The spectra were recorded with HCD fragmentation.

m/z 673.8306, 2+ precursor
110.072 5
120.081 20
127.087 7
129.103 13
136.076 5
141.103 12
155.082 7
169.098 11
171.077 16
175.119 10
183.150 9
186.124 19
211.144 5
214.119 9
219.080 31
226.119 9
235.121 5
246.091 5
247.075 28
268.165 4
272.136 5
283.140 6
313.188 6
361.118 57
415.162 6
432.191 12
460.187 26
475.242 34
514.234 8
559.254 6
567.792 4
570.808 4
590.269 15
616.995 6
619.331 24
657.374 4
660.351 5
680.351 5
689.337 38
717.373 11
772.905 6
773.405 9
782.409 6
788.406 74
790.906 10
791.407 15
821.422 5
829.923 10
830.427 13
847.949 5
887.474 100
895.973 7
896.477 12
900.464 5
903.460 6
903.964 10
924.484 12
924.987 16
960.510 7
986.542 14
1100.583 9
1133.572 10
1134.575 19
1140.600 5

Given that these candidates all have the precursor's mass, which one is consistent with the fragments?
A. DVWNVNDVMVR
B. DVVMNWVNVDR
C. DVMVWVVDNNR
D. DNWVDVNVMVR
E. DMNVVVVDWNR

Answer: E

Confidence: 0.99
Ions assigned: 887.474 (y7), 788.406 (y6), 361.118 (b3), 689.337 (y5), 475.242 (y3), 219.080 (a2), 247.075 (b2), 460.187 (b4), 186.124 (int(NV-CO)), 590.269 (y4), 986.542 (y8), 432.191 (a4), 175.119 (y1), 1100.583 (y9), 214.119 (int(NV)), 559.254 (b5), 313.188 (int(NVV)), 272.136 (y2-NH3), 246.091 (int(MN))